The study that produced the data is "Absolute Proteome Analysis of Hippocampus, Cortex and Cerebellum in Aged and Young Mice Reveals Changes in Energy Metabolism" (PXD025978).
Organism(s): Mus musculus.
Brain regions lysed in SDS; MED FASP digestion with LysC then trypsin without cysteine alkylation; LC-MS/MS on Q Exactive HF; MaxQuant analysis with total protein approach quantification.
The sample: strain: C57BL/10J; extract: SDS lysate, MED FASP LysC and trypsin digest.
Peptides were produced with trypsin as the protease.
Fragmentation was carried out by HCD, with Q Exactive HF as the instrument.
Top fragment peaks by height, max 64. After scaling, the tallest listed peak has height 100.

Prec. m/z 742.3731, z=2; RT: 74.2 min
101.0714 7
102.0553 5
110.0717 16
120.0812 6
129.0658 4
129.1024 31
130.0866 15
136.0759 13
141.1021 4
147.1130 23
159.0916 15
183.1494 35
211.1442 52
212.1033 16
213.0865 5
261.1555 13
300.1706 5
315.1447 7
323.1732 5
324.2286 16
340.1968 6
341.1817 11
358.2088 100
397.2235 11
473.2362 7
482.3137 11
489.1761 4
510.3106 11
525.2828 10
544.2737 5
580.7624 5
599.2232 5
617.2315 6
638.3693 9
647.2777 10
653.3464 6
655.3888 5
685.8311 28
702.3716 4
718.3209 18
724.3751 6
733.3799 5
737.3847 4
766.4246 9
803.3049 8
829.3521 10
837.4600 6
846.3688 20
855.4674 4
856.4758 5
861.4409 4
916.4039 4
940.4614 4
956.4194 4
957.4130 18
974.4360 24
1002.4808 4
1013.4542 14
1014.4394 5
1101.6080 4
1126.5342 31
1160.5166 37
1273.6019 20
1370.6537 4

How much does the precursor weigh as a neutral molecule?
Multiplying (m/z − 1.00728) by 2 gives a neutral mass of 1482.732 Da.

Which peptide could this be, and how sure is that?
LPLWQQACADPNK
Conf.: 0.99
Close rivals: none close

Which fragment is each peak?
y1: 147.1130
y2: 261.1555
y3: 358.2088
y4: 473.2362
y5: 544.2737
y6: 647.2777
y7: 718.3209
y9: 974.4360
y10: 1160.5166
y10 2+: 580.7624
y11: 1273.6019
y12: 1370.6537
y12 2+: 685.8311
b2: 211.1442
b3: 324.2286
b4: 510.3106
b5: 638.3693
b6: 766.4246
b7: 837.4600
b10: 1126.5342
y1-H2O: 129.1024
y1-NH3: 130.0866
y3-H2O: 340.1968
y3-NH3: 341.1817
y8-NH3: 829.3521
y9-H2O: 956.4194
y9-NH3: 957.4130
a2: 183.1494
a4: 482.3137
int PN: 212.1033
int DP: 213.0865
int LW: 300.1706
int WQ: 315.1447
int PLW: 397.2235
int PLWQ: 525.2828
int PLWQQA: 724.3751
Imm-Q: 101.0714
Imm-W: 159.0916

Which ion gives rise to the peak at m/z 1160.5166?
At m/z 1160.5166 the ion is y10, which denotes the last 10 residues (WQQACADPNK), charge 1+.

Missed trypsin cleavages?
No site was missed.